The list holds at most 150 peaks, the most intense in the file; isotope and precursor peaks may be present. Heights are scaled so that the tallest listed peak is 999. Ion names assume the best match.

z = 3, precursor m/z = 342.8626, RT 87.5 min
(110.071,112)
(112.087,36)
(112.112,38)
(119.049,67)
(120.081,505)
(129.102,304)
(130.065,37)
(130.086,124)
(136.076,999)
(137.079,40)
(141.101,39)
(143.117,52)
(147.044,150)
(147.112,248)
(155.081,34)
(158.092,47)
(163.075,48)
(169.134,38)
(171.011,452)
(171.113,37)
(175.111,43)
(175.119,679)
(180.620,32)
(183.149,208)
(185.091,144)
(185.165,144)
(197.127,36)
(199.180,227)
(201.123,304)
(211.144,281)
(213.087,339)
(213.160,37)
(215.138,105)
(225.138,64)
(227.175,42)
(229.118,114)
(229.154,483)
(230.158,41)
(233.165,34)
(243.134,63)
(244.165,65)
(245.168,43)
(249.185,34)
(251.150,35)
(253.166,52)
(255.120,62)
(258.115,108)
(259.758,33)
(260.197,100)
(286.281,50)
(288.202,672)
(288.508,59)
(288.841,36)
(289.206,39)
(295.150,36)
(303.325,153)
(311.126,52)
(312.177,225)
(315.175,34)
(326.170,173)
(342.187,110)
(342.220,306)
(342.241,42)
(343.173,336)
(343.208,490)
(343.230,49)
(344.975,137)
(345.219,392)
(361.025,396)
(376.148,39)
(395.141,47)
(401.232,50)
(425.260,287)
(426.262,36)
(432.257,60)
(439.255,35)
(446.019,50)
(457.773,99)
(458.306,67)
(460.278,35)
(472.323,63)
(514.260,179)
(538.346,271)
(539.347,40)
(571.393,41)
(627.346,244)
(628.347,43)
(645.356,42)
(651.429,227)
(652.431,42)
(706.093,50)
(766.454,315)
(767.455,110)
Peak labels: 136.08 = imm Y; 175.12 = y1; 766.45 = y6; 425.26 = y3; 538.35 = y4; 651.43 = y5; 312.18 = y2; 326.17 = PDL internal; 110.07 = imm H; 767.46 = y6 isotope; 432.26 = y7++; 288.51 = y7+++; 158.09 = y1-NH3; 652.43 = y5 isotope; 539.35 = y4 isotope; 137.08 = imm Y isotope; 376.15 = b3; 426.26 = y3 isotope; 295.15 = y2-NH3; 112.09 = imm R-NH3; 288.84 = y7+++ isotope; 439.26 = PDLI internal
Sequences that fit: {"YPDLILHR": "50%", "YPDLLIHR": "50%"}
Measured neutral mass: 1025.566 Da

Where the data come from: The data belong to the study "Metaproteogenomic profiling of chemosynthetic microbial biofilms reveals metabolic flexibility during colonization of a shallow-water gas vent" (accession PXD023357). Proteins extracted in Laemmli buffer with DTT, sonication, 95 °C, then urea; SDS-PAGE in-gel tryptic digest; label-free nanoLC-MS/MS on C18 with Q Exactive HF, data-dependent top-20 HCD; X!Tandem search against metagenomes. Sample details: organism: microbial mat metagenome (Epsilon- and Gammaproteobacteria); material: filamentous microbial biofilm; setting: shallow-water marine gas vent, about 3 m depth; extract: total protein, Laemmli buffer and urea, in-gel trypsin digest; method: label-free nanoLC-MS/MS, C18, Q Exactive HF, data-dependent acquisition. The proteins were cleaved with trypsin.